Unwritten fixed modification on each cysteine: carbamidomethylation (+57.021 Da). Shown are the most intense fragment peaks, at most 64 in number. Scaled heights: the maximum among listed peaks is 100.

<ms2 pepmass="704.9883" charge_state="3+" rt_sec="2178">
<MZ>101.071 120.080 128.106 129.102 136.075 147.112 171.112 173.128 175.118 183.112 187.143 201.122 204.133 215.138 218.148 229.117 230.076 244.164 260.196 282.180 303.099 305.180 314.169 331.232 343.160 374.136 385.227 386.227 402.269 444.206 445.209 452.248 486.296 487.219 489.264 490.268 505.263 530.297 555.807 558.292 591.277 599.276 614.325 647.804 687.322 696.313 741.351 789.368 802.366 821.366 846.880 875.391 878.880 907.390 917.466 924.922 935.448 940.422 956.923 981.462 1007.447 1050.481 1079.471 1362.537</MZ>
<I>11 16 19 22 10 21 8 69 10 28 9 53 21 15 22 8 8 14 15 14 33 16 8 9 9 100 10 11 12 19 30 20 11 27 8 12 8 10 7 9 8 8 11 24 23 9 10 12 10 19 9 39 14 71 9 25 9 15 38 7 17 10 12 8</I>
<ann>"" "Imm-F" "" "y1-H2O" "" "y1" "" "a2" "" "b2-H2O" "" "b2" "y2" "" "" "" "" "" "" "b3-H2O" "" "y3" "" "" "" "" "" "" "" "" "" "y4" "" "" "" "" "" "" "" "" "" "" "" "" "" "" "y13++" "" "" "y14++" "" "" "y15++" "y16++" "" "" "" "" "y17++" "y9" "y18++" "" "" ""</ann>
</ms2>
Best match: VTVGDCNTERP[Oxidation]GMIDFTGK
Estimated probability: 65%
Close rivals: VTVGDCNTERPGM[Oxidation]IDFTGK (35%)
Protein: Acyl-CoA-binding protein-like (LOC116298362, A0A6P8I5E6)
Location: 34-52
Neutral mass: 2111.943 Da

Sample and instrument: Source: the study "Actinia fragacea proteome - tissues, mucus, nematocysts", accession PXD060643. Sample source (organism): Actinia fragacea. The sample: extract: SDT buffer protein extract, trypsin digest. The peptides result from digestion with trypsin. The measurements used Q Exactive HF as the mass spectrometer and HCD for fragmentation.